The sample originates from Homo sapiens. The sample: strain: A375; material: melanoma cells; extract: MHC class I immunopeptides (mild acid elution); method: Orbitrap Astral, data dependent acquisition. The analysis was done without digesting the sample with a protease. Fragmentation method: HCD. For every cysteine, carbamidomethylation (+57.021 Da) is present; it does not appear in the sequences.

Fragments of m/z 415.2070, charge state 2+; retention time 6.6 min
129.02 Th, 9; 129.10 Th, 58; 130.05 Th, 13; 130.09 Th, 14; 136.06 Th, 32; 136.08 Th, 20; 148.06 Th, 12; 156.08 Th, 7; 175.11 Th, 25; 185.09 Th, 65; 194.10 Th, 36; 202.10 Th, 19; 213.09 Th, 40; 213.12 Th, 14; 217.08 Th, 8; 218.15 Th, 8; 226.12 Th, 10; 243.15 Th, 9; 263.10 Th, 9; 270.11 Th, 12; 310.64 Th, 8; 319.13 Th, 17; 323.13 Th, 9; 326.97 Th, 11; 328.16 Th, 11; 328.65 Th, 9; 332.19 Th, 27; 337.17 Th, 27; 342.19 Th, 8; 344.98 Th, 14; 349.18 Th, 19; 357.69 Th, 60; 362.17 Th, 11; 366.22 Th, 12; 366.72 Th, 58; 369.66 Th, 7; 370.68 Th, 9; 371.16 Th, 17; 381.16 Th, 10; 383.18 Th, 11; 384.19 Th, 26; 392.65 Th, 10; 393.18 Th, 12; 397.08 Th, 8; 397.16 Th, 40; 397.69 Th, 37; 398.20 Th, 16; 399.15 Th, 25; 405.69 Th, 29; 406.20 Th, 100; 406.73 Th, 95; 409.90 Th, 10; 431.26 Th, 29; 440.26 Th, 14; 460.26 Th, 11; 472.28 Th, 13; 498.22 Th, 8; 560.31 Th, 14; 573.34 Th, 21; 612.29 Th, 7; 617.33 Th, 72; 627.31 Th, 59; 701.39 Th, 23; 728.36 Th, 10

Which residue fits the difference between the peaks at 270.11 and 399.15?
Observed 129.04, residue mass 129.04, matched to glutamate (E).

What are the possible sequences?
DPGEVNKA (0.99)

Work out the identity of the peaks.
y2 (218.15) | y3 (332.19) | y4 (431.26) | y5 (560.31) | y6 (617.33) | y7++ (357.69) | b2 (213.09) | b3 (270.11) | b4 (399.15) | b5 (498.22) | b7++ (370.68) | y7-NH3++ (349.18) | b7-NH3++ (362.17) | a2 (185.09) | a4 (371.16) | prec-H2O++ (406.20)